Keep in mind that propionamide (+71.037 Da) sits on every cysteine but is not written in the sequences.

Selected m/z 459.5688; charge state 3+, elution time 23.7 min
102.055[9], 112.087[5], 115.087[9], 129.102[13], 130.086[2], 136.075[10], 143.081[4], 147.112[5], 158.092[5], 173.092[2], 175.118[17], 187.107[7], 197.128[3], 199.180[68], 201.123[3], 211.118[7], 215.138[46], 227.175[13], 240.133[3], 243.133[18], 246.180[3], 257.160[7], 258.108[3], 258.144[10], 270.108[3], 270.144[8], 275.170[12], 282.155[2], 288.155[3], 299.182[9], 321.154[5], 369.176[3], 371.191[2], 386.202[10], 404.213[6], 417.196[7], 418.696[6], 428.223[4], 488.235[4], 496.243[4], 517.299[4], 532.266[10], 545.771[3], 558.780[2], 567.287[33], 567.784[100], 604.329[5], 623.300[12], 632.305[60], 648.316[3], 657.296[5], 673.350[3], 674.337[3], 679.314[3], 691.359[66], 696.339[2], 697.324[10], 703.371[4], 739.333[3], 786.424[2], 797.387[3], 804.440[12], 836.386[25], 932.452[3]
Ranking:
- LEAARPGDAGTYR	99%
PTMs: none; Elemental formula: C58H93N19O20; Calculated monoisotopic mass: 1375.6844 Da; Intensity explained: 54%; Backbone bonds with an ion: 7 of 12; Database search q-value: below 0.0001; Taxon: Homo sapiens
Ion assignments: 175.118 [y1], 567.287 [y5], 739.333 [y7], 836.386 [y8], 418.696 [y8(2+)], 532.266 [y10(2+)], 567.784 [y11(2+)], 632.305 [y12(2+)], 243.133 [b2], 158.092 [y1-NH3], 321.154 [y2-NH3], 488.235 [y9-NH3(2+)], 558.780 [y11-H2O(2+)], 623.300 [y12-H2O(2+)], 215.138 [a2], 115.087 [int AA-CO], 143.081 [int AA], 270.108 [int PGD], 299.182 [int AAR], 428.223 [int EAAR], 102.055 [Imm-E], 112.087 [Imm-R-NH3], 136.075 [Imm-Y]
Probably mixed in: IISSIEQK, charge 2, m/z 459.27; its peaks: 147.112 [y1], 227.175 [b2], 275.170 [y2], 404.213 [y3], 517.299 [y4], 604.329 [y5], 691.359 [y6], 804.440 [y7]

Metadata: The sample was obtained from Homo sapiens. Brain homogenised, sarkosyl-insoluble fraction isolated, FASP digestion with trypsin, C18 desalting; nanoLC (120 min gradient, C18) on Q Exactive, label-free DDA with HCD. Experimental condition: material: brain tissue, Brodmann area 39; extract: sarkosyl-insoluble fraction; clinical group: progressive supranuclear palsy. Peptides were generated by digestion with trypsin. Instrument: Q Exactive HF (fragmentation by HCD).